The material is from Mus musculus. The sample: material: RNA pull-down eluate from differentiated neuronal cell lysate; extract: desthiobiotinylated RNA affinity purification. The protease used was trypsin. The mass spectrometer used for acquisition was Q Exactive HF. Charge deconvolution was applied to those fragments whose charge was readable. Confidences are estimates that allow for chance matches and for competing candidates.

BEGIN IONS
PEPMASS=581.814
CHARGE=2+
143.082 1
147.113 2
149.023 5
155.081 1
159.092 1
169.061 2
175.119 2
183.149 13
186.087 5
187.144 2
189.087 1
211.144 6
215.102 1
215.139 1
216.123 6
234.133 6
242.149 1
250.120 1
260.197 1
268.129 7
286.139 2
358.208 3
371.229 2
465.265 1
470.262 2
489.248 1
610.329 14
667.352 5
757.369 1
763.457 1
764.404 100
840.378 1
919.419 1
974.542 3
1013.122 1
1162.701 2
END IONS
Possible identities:
- STPLPGPPGSPR 99%
Explained intensity: 74%; Cleavages seen: 6 of 11; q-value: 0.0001; Protein: Serine/threonine-protein kinase BRSK1 (Brsk1, Q5RJI5); Protein's organism: Mus musculus; Neutral mass: 1161.613 Da
Peak labels: 764.404: y8, 610.329: y6, 183.149: int(PL-CO), 268.129: b3-H2O, 211.144: int(PL), 667.352: y7, 974.542: y10, 286.139: b3, 175.119: y1, 155.081: int(PG), 189.087: b2